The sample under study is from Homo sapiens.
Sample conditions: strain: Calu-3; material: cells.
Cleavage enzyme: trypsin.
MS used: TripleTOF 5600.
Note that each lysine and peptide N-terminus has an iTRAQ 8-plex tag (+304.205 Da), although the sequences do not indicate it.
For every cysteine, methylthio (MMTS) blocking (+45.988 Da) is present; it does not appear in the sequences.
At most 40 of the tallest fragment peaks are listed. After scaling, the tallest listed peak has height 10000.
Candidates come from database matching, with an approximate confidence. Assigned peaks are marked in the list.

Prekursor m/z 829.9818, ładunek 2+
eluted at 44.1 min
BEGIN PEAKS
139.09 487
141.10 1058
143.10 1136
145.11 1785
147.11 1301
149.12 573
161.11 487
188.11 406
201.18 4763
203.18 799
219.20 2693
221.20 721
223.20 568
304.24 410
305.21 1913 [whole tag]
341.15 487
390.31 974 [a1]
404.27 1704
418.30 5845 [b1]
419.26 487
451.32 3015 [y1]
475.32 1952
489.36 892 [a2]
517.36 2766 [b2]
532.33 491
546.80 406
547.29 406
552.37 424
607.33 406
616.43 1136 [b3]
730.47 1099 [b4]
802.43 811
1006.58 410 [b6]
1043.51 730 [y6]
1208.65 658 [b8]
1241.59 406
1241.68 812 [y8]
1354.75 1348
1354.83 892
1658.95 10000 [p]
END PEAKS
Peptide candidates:
#1 LVVNFESDK (99%)
PTMs: only the fixed ones; Precursor error: -0.6 ppm; Share of listed intensity explained: 52%; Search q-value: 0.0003; Organism: Homo sapiens; Observed mass: 1657.949 Da; Residues whose order the peaks leave open: F5-E6, S7-D8